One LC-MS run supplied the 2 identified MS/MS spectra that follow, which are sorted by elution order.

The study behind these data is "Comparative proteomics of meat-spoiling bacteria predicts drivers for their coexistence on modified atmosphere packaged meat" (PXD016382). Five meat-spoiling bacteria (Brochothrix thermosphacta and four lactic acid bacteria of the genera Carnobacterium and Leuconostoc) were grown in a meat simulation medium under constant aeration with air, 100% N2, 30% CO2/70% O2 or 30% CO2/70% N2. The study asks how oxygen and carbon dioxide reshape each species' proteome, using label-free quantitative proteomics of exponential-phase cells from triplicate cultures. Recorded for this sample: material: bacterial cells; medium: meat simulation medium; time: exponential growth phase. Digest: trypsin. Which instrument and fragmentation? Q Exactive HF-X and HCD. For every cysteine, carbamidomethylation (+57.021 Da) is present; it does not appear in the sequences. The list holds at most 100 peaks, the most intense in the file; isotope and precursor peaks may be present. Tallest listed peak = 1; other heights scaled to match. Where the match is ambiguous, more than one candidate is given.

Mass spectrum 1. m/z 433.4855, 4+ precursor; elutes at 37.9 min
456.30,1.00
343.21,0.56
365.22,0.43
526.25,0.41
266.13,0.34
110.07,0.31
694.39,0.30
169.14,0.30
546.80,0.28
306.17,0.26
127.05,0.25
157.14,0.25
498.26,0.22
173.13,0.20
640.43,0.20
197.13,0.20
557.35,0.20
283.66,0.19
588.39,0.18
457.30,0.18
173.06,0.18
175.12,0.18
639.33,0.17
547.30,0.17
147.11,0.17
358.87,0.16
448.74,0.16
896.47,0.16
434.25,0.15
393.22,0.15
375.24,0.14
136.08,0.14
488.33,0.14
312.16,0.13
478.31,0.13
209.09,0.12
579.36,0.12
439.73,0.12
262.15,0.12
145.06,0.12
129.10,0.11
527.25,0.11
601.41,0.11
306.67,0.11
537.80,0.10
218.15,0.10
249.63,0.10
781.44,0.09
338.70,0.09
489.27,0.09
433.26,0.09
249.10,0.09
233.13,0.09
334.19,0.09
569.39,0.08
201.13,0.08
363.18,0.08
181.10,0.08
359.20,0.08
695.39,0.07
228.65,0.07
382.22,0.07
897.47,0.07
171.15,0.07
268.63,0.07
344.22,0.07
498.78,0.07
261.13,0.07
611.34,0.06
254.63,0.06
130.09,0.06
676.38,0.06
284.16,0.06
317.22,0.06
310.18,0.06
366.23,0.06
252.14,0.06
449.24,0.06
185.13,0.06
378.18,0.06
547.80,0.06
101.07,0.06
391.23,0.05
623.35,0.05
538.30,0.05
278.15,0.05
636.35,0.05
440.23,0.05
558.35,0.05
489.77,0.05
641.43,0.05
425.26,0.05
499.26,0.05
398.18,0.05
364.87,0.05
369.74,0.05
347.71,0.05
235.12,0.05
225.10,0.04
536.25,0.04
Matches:
1. AGHPYIPVDSHTPLAR - almost certain, 99%
Molecular formula: C78H119N23O22
Share of listed intensity explained: 40%
Protein's organism: Brochothrix thermosphacta
Peak assignments: 175.12 y(1) +R, 456.30 y(4) +PLA, 228.65 y(4)(2+), 557.35 y(5) +T, 347.71 y(6)(2+) +H, 781.44 y(7) +S, 391.23 y(7)(2+), 896.47 y(8) +D, 448.74 y(8)(2+), 546.80 y(10)(2+) +PV, 364.87 y(10)(3+), 489.27 y(13)(3+) +PYI, 266.13 b(3) +AGH, 363.18 b(4) +P, 526.25 b(5) +Y, 639.33 b(6) +I, 338.70 y(6)-18(2+), 382.22 y(7)-18(2+), 439.73 y(8)-18(2+), 537.80 y(10)-18(2+), 101.07 a(2), 611.34 a(6), 312.16 internal PVD, 110.07 H immonium, 136.08 Y immonium, 440.23 y(8)-18(2+)+i, 449.24 y(8)(2+)+i, 457.30 y(4)+i, 527.25 b(5)+i, 538.30 y(10)-18(2+)+i, 547.30 y(10)(2+)+i, 547.80 y(10)(2+)+2i, 558.35 y(5)+i, 897.47 y(8)+i

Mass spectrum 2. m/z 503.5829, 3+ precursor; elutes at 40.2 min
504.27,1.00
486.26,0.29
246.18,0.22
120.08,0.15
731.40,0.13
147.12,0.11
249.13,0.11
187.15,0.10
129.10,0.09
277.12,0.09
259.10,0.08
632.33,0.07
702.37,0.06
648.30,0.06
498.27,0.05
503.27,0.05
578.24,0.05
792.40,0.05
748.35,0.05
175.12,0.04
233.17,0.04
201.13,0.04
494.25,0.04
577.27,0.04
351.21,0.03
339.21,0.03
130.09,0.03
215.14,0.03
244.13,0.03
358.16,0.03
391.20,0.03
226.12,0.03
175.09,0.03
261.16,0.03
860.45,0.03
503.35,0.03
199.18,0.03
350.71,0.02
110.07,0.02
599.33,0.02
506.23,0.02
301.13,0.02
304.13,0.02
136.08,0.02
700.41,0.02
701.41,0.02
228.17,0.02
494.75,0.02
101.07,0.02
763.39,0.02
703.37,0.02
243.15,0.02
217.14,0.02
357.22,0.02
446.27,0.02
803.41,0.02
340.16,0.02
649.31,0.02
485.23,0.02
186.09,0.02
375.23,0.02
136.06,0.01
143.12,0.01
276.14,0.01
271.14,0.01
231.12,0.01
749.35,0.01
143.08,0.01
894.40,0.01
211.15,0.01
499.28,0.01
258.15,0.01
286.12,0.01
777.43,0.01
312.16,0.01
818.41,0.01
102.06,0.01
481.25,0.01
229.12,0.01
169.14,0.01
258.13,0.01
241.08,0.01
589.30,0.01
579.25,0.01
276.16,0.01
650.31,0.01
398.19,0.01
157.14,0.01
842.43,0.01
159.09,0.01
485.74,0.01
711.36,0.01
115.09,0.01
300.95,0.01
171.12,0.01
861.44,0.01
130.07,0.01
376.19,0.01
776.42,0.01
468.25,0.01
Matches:
1. HYYNIGIAADTDR - highly likely, 90%
Molecular formula: C66H97N19O22
Share of listed intensity explained: 9%
Peak assignments: 175.12 y(1) +R, 391.20 y(3) +TD, 506.23 y(4) +D, 577.27 y(5) +A, 648.30 y(6) +A, 818.41 y(8) +GI, 578.24 b(4), 748.35 b(6) +IG, 110.07 H immonium, 136.08 Y immonium, 579.25 b(4)+i, 649.31 y(6)+i, 650.31 y(6)+2i, 749.35 b(6)+i
Probable second peptide in the scan: FEVGEGIEK, 2+, precursor 504.26. Ions: 147.12 y(1), 277.12 b(2), 376.19 b(3), 446.27 y(4), 632.33 y(6), 731.40 y(7), 860.45 y(8)